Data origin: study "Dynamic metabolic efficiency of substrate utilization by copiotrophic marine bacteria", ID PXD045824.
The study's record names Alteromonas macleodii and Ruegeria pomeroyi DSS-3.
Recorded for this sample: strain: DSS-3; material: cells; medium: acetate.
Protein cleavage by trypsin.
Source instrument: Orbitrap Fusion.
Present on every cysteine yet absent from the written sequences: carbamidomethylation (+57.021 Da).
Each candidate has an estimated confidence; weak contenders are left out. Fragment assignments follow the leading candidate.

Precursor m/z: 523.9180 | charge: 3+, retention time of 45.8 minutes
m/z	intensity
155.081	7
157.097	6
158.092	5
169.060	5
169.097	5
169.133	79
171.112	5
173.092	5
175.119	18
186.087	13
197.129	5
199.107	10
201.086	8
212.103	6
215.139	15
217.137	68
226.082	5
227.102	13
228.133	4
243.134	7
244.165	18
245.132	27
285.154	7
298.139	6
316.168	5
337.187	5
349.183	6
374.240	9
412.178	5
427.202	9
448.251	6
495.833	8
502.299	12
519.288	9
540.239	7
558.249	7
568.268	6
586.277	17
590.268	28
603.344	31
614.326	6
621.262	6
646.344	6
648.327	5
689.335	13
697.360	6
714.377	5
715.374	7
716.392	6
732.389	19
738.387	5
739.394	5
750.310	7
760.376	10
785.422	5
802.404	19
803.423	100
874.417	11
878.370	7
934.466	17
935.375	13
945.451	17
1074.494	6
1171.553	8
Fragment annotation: 590.268 = y(4), 175.119 = y(1), 945.451 = y(8), 586.277 = y(10)^2, 689.335 = y(5), 874.417 = y(7), 760.376 = y(6), 427.202 = y(3), 1171.553 = y(10), 285.154 = b(3), 1074.494 = y(9), 157.097 = b(2), 158.092 = y(1)-NH3
Suggested sequence: VGQNPEANAVYHDR [firm, 99%]
Theoretical neutral mass: 1568.7332 Da | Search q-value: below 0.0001 | Protein: Permease, YjgP/YjgQ family (SPO2454, Q5LQN4) | Residues: 217-230 | Species: Ruegeria pomeroyi | Neutral mass: 1568.732 Da
Another precursor seems to contribute: LMAETGAGAVK [z=2] - 245.132 = b(2), 316.168 = b(3), 374.240 = y(4), 502.299 = y(6), 603.344 = y(7), 732.389 = y(8), 803.423 = y(9), 934.466 = y(10)